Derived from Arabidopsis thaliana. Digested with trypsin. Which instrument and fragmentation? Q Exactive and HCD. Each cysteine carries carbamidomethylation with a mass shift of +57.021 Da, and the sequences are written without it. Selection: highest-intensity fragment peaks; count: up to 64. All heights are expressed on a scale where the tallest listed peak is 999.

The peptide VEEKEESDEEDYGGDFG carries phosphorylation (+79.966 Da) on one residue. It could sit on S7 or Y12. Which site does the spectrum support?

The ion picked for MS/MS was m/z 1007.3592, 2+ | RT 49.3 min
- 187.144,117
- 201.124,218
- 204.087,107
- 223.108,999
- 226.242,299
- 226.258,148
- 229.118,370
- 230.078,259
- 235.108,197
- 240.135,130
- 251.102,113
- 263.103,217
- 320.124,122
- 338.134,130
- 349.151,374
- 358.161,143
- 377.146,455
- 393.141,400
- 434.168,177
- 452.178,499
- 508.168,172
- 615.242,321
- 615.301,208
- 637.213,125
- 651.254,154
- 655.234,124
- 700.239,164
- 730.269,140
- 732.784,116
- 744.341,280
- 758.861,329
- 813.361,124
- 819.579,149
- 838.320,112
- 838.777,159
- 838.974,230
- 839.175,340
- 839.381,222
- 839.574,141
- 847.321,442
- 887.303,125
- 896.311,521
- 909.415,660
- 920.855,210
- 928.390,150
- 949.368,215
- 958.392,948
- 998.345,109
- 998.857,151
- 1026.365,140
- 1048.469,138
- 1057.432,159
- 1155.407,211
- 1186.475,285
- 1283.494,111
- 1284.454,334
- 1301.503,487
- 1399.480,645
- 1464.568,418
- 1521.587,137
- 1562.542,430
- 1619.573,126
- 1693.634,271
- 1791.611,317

Placement on S7 fits y6 at 615.242, b10 at 1284.454 and b11 at 1399.480; placement on Y12 does not. The peptide is VEEKEES(ph)DEEDYGGDFG; the site is S7.

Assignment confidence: high, 99%
Annotated peaks: 201.124 a2, 223.108 y2, 229.118 b2, 230.078 int(GGD), 235.108 int(DF-CO), 263.103 int(DF), 320.124 y3-H2O, 338.134 y3, 358.161 b3, 377.146 y4-H2O, 393.141 int(DYGG), 434.168 y5-H2O, 452.178 y5, 615.242 y6, 615.301 b5, 651.254 b11-H3PO4^2+, 700.239 b11^2+, 730.269 y7, 732.784 b12-H3PO4^2+, 744.341 b6, 813.361 b7-H3PO4, 847.321 b15-H3PO4^2+, 887.303 b15-H2O^2+, 896.311 b15^2+, 920.855 b16-H3PO4^2+, 928.390 b8-H3PO4, 1026.365 b8, 1057.432 b9-H3PO4, 1155.407 b9, 1186.475 b10-H3PO4, 1284.454 b10, 1301.503 b11-H3PO4, 1399.480 b11, 1464.568 b12-H3PO4, 1521.587 b13-H3PO4, 1562.542 b12, 1619.573 b13, 1693.634 b15-H3PO4, 1791.611 b15